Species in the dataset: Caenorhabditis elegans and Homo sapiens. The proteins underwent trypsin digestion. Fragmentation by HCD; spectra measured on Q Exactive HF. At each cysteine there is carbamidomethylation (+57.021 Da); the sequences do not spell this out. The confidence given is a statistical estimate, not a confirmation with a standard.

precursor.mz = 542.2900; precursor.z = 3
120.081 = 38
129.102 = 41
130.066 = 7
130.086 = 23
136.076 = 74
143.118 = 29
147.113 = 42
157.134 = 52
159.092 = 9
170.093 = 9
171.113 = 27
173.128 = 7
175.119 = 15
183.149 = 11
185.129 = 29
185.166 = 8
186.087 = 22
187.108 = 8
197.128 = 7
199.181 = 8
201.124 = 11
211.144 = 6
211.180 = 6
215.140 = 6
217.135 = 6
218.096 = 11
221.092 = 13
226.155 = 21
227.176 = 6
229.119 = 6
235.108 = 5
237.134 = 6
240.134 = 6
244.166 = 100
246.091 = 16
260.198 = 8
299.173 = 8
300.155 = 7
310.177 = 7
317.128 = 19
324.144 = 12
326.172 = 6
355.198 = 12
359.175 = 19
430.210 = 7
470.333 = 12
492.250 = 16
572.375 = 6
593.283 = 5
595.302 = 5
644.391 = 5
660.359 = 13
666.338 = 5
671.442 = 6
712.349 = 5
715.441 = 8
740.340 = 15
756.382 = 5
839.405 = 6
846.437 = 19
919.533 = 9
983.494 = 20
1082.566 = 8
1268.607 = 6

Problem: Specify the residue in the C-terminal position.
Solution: Lysine (K)

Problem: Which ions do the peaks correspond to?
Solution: y1 at 147.11; y2 at 244.17; y3(2+) at 187.11; y6 at 660.36; y7 at 846.44; y8 at 983.49; y8(2+) at 492.25; y9 at 1082.57; y13(2+) at 756.38; b2 at 185.13; b3 at 299.17; b4 at 430.21; y1-18 at 129.10; y1-17 at 130.09; y2-18 at 226.16; y3-18 at 355.20; y12-17(2+) at 712.35; a2 at 157.13; internal ANM at 317.13; internal NML at 359.18; Imm-W at 159.09

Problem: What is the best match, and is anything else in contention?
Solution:
  IANMLVHWSSLEPK, 0.99

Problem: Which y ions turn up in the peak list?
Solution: y1, y2, y3, y6, y7, y8, y9 and y13.

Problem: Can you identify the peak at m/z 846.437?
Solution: The ion y7 accounts for m/z 846.437: the last 7 residues (WSSLEPK), charge 1+.

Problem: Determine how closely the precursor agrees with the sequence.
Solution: The theoretical value, m/z 542.2887, yields a relative error of +2.4 ppm.